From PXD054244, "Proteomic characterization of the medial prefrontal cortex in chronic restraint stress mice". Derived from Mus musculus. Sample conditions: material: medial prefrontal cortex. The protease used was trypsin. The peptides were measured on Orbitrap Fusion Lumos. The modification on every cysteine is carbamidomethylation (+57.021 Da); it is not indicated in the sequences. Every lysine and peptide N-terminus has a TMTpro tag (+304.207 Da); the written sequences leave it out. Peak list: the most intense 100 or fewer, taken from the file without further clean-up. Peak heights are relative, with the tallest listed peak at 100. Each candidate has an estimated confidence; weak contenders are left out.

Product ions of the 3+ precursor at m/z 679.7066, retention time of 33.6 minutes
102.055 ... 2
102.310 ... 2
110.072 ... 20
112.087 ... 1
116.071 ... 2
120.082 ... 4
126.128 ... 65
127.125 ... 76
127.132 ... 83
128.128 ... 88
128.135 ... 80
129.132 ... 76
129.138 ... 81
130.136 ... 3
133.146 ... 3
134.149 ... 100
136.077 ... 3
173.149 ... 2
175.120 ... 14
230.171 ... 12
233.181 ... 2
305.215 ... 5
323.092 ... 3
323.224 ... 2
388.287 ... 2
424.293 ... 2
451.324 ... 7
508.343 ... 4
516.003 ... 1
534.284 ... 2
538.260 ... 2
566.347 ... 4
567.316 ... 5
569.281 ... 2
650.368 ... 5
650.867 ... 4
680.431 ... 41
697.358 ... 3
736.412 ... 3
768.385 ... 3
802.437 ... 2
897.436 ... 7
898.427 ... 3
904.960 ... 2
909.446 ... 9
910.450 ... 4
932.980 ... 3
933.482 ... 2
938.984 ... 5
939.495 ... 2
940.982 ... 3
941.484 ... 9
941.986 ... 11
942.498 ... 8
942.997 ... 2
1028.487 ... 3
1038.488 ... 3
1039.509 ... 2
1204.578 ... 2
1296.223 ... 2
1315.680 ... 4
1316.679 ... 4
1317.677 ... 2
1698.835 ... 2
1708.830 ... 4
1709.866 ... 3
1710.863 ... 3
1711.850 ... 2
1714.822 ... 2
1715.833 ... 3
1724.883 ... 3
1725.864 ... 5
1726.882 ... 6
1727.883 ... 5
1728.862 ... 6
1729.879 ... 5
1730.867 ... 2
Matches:
1. FDKEGNVTSFER (0.99)
Modified residues: only the fixed ones
Chemical formula: C78[13C]14H143N19[15N]4O28
Calculated mass: 2036.0824 Da
Error: +7.6 ppm
Intensity explained: 74%
Bonds covered: 6 of 11
From protein: Magnesium transporter MRS2 homolog, mitochondrial (Mrs2, Q5NCE8)
Species: Mus musculus
Ions assigned: 102.055 Imm-E, 112.087 Imm-R-NH3, 120.082 Imm-F, 126.128 tag reporter, 127.125 tag reporter, 127.132 tag reporter, 128.128 tag reporter, 128.135 tag reporter, 129.132 tag reporter, 129.138 tag reporter, 130.136 tag reporter, 133.146 tag reporter, 134.149 tag reporter, 175.120 y1, 305.215 whole tag, 424.293 a1, 538.260 y4, 567.316 b2, 650.368 b6^2, 650.867 b6^2 iso1, 909.446 y8, 910.450 y8 iso1, 1038.488 y9